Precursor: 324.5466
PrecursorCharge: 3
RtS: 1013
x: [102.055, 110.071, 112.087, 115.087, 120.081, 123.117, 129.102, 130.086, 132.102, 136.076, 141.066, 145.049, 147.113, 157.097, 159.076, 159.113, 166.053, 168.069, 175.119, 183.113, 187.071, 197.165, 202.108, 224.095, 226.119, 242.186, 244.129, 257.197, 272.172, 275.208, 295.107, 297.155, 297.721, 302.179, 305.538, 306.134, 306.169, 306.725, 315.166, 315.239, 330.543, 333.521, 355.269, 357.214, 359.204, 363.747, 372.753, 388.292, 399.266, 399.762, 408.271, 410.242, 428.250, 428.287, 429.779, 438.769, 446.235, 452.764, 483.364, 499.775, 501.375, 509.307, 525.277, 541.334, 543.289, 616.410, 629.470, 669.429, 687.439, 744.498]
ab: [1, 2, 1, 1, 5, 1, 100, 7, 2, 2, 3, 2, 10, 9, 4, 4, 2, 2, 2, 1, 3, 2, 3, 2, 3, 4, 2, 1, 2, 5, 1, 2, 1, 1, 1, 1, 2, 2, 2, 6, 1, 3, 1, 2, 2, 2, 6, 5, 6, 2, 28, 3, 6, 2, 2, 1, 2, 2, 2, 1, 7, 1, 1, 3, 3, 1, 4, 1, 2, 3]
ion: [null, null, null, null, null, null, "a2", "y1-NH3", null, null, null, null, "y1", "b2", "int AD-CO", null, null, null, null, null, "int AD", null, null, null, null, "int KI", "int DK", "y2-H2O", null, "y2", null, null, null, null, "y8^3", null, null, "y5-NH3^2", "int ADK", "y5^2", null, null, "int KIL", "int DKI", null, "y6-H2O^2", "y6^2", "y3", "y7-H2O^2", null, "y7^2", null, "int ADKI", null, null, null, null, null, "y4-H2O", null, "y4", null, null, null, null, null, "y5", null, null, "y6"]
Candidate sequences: {"GVADKILKK": "99%"}
Modified residues: none
Calculated mass: 970.6175 Da
Precursor error: +0.5 ppm
Bonds covered: 8 of 8
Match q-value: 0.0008
Protein match: N-myc-interactor (NMI, Q13287)
Observed mass: 970.618 Da
Stretches of unproven order: none

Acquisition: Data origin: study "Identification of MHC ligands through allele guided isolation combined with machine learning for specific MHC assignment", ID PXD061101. The sample under study is from Homo sapiens. Data were acquired on peptides that had not been treated with a protease. The instrument in this experiment was Q Exactive; ions were fragmented by HCD.